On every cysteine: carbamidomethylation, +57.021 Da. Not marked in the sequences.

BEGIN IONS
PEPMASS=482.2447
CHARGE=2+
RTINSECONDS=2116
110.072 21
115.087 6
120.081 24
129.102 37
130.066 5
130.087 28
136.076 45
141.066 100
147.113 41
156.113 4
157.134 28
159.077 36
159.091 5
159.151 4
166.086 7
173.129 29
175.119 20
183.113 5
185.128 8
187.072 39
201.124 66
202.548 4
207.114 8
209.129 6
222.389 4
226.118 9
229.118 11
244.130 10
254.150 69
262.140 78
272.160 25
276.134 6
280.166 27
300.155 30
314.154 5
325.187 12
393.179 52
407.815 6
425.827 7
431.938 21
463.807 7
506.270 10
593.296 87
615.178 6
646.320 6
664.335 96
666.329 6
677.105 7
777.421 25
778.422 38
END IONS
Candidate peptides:
1. ADLASLMDK | 99%
Mods: none | Precursor error: +0.6 ppm | Intensity explained: 60% | Cleavages seen: 7 of 8 | Species: Homo sapiens | Precursor neutral mass: 962.475 Da | Stretches of unproven order: A1-D2
Ion assignments:
  129.102 y1-H2O
  130.087 y1-NH3
  147.113 y1
  157.134 internal-LA-CO
  159.077 a2
  173.129 internal-SL-CO
  183.113 internal-SL-H2O
  185.128 internal-LA
  187.072 b2
  201.124 internal-SL
  229.118 internal-DL
  244.130 y2-H2O
  262.140 y2
  272.160 a3
  300.155 b3
  393.179 y3
  506.270 y4
  593.296 y5
  646.320 y6-H2O
  664.335 y6
  777.421 y7

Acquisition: Organism of origin: Homo sapiens. Fragmentation = HCD.